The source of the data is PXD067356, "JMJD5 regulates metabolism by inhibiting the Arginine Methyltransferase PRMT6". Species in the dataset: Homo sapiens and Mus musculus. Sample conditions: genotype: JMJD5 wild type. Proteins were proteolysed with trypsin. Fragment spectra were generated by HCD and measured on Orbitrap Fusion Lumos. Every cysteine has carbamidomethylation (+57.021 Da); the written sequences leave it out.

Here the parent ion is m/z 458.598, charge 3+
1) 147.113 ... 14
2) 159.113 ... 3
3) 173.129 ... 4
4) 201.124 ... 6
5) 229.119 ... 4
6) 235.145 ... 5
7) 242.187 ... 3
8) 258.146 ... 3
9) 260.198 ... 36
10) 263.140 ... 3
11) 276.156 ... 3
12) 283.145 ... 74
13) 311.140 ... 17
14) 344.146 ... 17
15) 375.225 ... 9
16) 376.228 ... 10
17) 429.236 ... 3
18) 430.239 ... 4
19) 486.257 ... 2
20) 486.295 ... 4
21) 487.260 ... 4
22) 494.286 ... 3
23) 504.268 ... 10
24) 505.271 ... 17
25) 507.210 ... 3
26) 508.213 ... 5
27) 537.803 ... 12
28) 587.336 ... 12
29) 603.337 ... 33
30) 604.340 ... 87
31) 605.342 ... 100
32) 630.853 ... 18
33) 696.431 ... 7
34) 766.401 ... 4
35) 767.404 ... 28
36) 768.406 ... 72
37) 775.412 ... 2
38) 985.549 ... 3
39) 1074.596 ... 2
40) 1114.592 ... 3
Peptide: LSVSGPHPLPIEK
Match probability: 0.99
PTMs: none | Molecular formula: C63H104N16O18 | Bond coverage: 10 of 12 | From protein: DENN domain-containing protein 4C (DENND4C, Q5VZ89) | Protein positions: 335-347 | Protein's organism: Homo sapiens | Stretches of unproven order: G5-H7
Interpreted peaks:
1) 147.113 ... 14 "y1"
2) 159.113 ... 3 "?"
3) 173.129 ... 4 "a2"
4) 201.124 ... 6 "b2"
5) 229.119 ... 4 "?"
6) 235.145 ... 5 "?"
7) 242.187 ... 3 "?"
8) 258.146 ... 3 "y2-H2O"
9) 260.198 ... 36 "?"
10) 263.140 ... 3 "?"
11) 276.156 ... 3 "y2"
12) 283.145 ... 74 "?"
13) 311.140 ... 17 "?"
14) 344.146 ... 17 "?"
15) 375.225 ... 9 "?"
16) 376.228 ... 10 "?"
17) 429.236 ... 3 "?"
18) 430.239 ... 4 "?"
19) 486.257 ... 2 "?"
20) 486.295 ... 4 "y4"
21) 487.260 ... 4 "?"
22) 494.286 ... 3 "y9^2"
23) 504.268 ... 10 "?"
24) 505.271 ... 17 "?"
25) 507.210 ... 3 "?"
26) 508.213 ... 5 "?"
27) 537.803 ... 12 "y10^2"
28) 587.336 ... 12 "y11^2"
29) 603.337 ... 33 "?"
30) 604.340 ... 87 "?"
31) 605.342 ... 100 "b12-H2O^2"
32) 630.853 ... 18 "y12^2"
33) 696.431 ... 7 "y6"
34) 766.401 ... 4 "?"
35) 767.404 ... 28 "?"
36) 768.406 ... 72 "?"
37) 775.412 ... 2 "b8"
38) 985.549 ... 3 "b10"
39) 1074.596 ... 2 "y10"
40) 1114.592 ... 3 "?"